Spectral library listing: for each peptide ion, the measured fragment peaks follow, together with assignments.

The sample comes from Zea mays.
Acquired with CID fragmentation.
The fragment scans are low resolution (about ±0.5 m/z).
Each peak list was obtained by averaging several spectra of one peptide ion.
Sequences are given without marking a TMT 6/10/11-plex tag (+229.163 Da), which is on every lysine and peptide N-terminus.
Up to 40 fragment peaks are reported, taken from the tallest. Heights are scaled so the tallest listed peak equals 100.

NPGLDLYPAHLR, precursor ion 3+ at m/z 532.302
-----
	[1003.50, 3] = b7 M+1
	[1002.48, 10] = b7
	[984.60, 2] = y8
	[840.49, 8] = b6 M+1
	[839.44, 32] = b6
	[757.47, 4] = y6 M+1
	[756.42, 13] = y6
	[727.55, 7] = b5 M+1
	[726.43, 35] = b5
	[725.63, 5]
	[711.59, 3]
	[710.89, 2]
	[654.67, 2]
	[630.43, 2]
	[612.38, 3] = b4 M+1
	[611.40, 5] = b4
	[594.44, 25] = y5 M+1
	[593.38, 100] = y5
	[576.32, 4] = y5-NH3
	[573.10, 2]
	[506.08, 2]
	[501.78, 6] = b7++
	[498.40, 10] = b3
	[497.46, 4]
	[496.59, 25]
	[492.89, 2]
	[475.21, 2]
	[463.48, 3]
	[435.45, 6] = y7++
	[434.52, 2]
	[425.30, 6] = y3
	[424.34, 2] = b2-NH3
	[420.21, 5] = b6++
	[383.20, 4]
	[378.69, 7] = y6++
	[376.45, 3]
	[363.67, 3]
	[344.27, 6] = b1
	[297.32, 20] = y5++
	[288.24, 2] = y2
-----
Confidence: 99%

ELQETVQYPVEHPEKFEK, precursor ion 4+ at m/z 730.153
-----
	[1221.65, 6] = b8 M+1
	[1220.60, 9] = b8
	[1058.60, 5] = b7 M+1
	[1057.59, 11] = b7
	[995.31, 5] = y12++
	[986.83, 15]
	[931.68, 22]
	[930.86, 12] = y11++
	[929.57, 8] = b6
	[922.18, 5] = y11-H2O++
	[921.33, 4]
	[911.70, 3]
	[850.67, 23]
	[849.82, 100] = y10++
	[849.19, 12]
	[842.82, 3]
	[842.13, 4] = b12++
	[831.66, 3] = b5 M+1
	[830.57, 13] = b5
	[813.37, 3]
	[812.50, 9] = b5-H2O
	[811.68, 3]
	[801.13, 6] = y9++
	[751.76, 6]
	[688.04, 3]
	[687.28, 17] = y7++
	[686.66, 4]
	[658.41, 8]
	[621.28, 8]
	[619.15, 15]
	[618.45, 39] = y6++
	[615.71, 3]
	[611.21, 6]
	[600.38, 10] = b3
	[567.07, 22] = y10+++
	[505.55, 4]
	[472.27, 5] = b2
	[456.44, 6]
	[406.92, 6]
	[376.41, 3] = y1
-----
Confidence: 99%